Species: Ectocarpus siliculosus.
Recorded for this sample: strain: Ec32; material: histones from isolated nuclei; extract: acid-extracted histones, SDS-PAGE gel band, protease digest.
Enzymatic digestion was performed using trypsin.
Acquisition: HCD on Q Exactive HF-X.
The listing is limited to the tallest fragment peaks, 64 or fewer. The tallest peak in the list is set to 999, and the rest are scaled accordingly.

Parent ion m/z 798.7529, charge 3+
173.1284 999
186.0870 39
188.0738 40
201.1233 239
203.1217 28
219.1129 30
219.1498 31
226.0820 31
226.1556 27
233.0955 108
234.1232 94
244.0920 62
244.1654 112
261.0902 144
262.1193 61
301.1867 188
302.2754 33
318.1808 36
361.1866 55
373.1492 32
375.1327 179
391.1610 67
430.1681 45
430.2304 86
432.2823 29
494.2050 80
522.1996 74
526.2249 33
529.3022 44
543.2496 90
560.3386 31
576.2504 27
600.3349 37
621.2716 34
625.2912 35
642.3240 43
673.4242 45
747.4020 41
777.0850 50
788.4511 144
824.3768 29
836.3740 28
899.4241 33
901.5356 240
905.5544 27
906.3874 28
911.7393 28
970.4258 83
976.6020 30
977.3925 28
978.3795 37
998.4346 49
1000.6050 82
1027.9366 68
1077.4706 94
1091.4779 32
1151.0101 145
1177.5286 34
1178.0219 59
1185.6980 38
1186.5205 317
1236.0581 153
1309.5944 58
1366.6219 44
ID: M(+15.99)RSLDEN(+0.98)DLVDIAGHILLQPK 0.25; alternatively M(+15.99)RSLDENDLVDIAGHILLQPK selected as M+1 0.15
Neutral mass: 2393.237 Da
Peaks accounted for, assuming the first:
244.1654 y2
905.5544 y8
976.6020 y9
978.3795 b8
1091.4779 b9
226.1556 y2-H2O